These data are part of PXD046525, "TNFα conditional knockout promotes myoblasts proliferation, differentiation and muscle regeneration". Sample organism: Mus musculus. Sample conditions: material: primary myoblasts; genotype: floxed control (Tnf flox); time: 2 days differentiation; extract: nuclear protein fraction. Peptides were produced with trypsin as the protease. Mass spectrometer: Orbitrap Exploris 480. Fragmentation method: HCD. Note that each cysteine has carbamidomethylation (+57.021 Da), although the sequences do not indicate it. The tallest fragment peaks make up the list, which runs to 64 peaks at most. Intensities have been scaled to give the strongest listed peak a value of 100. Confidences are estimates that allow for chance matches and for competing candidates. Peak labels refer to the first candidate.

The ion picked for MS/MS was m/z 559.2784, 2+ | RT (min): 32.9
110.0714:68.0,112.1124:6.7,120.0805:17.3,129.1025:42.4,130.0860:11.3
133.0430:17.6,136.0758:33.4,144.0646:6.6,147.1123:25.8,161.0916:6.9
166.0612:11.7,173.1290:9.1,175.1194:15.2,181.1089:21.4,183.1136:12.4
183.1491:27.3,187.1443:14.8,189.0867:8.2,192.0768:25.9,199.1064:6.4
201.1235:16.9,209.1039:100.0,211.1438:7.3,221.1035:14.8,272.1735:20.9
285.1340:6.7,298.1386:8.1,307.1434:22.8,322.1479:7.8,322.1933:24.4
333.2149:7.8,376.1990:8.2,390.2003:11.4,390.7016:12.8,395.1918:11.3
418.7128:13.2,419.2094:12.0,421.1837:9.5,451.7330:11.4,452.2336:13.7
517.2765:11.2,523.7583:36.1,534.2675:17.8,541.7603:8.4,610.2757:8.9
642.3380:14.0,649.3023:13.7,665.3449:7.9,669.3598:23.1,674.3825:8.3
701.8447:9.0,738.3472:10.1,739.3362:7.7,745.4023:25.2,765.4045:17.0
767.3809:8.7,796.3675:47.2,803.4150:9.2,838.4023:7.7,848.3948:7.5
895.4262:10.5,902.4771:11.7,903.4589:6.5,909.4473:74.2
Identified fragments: 147.1123 y1 +K | 307.1434 y2 +C | 421.1837 y3 +N | 534.2675 y4 +L | 649.3023 y5 +D | 796.3675 y6 +F | 909.4473 y7 +L | 523.7583 y8^2 +H | 209.1039 b2 +AH | 322.1933 b3 +L | 129.1025 y1-18 | 130.0860 y1-17 | 181.1089 a2 | 110.0714 immonium H | 120.0805 immonium F | 133.0430 immonium C(cam)
ID: AHLFDLNCK
Estimated confidence: 99%
Mods: only the fixed ones
Elemental formula: C49H76N14O14S
Calculated monoisotopic mass: 1116.5386 Da
Mass error: +3.2 ppm
Matched intensity: 49%
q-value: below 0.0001
Protein match: Death-inducer obliterator 1 (Dido1, Q8C9B9)
Species: Mus musculus